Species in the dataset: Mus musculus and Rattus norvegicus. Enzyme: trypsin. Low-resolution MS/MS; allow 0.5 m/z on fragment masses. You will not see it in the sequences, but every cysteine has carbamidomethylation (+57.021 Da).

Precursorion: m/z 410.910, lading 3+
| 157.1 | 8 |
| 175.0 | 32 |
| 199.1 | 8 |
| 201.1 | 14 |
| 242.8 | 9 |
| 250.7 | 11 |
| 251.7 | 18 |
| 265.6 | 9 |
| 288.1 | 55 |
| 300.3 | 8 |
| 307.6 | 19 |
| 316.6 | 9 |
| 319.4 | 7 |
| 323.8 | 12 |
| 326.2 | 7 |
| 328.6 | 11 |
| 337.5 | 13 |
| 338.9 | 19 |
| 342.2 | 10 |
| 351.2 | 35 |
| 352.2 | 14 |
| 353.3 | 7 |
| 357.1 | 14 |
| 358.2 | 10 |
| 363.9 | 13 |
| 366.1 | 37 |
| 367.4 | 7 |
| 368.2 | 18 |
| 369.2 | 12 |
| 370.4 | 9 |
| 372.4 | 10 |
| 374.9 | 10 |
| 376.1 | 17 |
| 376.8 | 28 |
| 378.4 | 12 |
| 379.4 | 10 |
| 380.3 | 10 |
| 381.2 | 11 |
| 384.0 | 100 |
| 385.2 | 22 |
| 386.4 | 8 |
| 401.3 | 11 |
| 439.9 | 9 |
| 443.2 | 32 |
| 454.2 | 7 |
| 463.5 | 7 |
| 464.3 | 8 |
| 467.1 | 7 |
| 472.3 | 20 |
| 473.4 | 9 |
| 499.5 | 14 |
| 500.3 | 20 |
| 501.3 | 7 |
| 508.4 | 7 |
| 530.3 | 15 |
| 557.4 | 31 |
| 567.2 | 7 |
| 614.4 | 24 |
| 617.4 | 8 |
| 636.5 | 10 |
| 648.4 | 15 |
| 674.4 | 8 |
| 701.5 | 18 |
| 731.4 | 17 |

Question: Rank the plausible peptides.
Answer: SKQVSSGGVLLR, 99%

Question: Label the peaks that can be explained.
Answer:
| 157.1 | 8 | y1-H2O
| 175.0 | 32 | y1
| 199.1 | 8 | b2-NH3
| 201.1 | 14 | ?
| 242.8 | 9 | ?
| 250.7 | 11 | ?
| 251.7 | 18 | ?
| 265.6 | 9 | b5^2
| 288.1 | 55 | y2
| 300.3 | 8 | b6-H2O^2
| 307.6 | 19 | y6^2
| 316.6 | 9 | ?
| 319.4 | 7 | ?
| 323.8 | 12 | ?
| 326.2 | 7 | b3-H2O
| 328.6 | 11 | ?
| 337.5 | 13 | ?
| 338.9 | 19 | ?
| 342.2 | 10 | ?
| 351.2 | 35 | y7^2
| 352.2 | 14 | ?
| 353.3 | 7 | ?
| 357.1 | 14 | ?
| 358.2 | 10 | ?
| 363.9 | 13 | ?
| 366.1 | 37 | b8^2
| 367.4 | 7 | ?
| 368.2 | 18 | ?
| 369.2 | 12 | ?
| 370.4 | 9 | ?
| 372.4 | 10 | ?
| 374.9 | 10 | ?
| 376.1 | 17 | ?
| 376.8 | 28 | ?
| 378.4 | 12 | ?
| 379.4 | 10 | ?
| 380.3 | 10 | ?
| 381.2 | 11 | ?
| 384.0 | 100 | ?
| 385.2 | 22 | ?
| 386.4 | 8 | ?
| 401.3 | 11 | y3
| 439.9 | 9 | ?
| 443.2 | 32 | b4
| 454.2 | 7 | ?
| 463.5 | 7 | ?
| 464.3 | 8 | ?
| 467.1 | 7 | ?
| 472.3 | 20 | b10^2
| 473.4 | 9 | ?
| 499.5 | 14 | ?
| 500.3 | 20 | y4
| 501.3 | 7 | y4 isotope
| 508.4 | 7 | y10^2
| 530.3 | 15 | b5
| 557.4 | 31 | y5
| 567.2 | 7 | ?
| 614.4 | 24 | y6
| 617.4 | 8 | b6
| 636.5 | 10 | ?
| 648.4 | 15 | ?
| 674.4 | 8 | b7
| 701.5 | 18 | ?
| 731.4 | 17 | b8

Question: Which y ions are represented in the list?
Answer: y1, y2, y3, y4, y5, y6, y7 and y10.

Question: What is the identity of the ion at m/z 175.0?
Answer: The peak at m/z 175.0 is assigned to y1, which represents the last residue (R), charge 1+.

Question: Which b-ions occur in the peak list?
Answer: b4, b5, b6, b7, b8 and b10.